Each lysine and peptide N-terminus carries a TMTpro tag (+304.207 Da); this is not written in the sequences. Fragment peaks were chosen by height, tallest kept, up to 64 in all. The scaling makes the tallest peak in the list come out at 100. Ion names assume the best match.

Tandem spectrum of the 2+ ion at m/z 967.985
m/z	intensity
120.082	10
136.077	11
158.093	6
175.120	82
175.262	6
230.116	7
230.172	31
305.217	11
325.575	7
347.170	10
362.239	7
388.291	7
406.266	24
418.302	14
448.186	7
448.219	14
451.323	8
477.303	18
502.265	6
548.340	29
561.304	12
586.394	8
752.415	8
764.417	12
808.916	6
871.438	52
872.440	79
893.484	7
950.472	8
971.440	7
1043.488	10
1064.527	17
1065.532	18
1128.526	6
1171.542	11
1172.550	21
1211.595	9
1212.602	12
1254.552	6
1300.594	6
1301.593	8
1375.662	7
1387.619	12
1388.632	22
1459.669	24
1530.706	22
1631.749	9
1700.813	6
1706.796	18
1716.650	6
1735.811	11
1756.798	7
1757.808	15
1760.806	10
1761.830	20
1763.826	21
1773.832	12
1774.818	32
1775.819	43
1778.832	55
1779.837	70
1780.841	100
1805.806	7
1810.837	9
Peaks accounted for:
  120.082 F immonium
  136.077 Y immonium
  158.093 y1-17
  175.120 y1
  230.116 internal AAS
  305.217 cleaved tag
  347.170 y3
  406.266 b1
  448.186 internal QGDF
  448.219 y4
  477.303 b2
  548.340 b3
  561.304 y5
  764.417 b5
  871.438 y7
  1043.488 y9
  1064.527 b8
  1065.532 b8 iso1
  1171.542 y10
  1211.595 b9
  1212.602 b9 iso1
  1300.594 y11
  1301.593 y11 iso1
  1387.619 y12
Peptide candidates:
* TAASEQGDFYITGDR: near certain
PTMs: only the fixed ones | Intensity explained: 35% | Source protein: Acyl-coenzyme A synthetase ACSM5, mitochondrial (Acsm5, Q8BGA8) | Observed mass: 1933.955 Da

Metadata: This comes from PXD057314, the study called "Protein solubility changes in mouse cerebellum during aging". The sample is from Mus musculus. Experimental condition: run type: fraction series; material: cerebellum; fraction: 42. Protein cleavage by trypsin. Spectra were acquired by HCD fragmentation; the instrument was Orbitrap Exploris 480.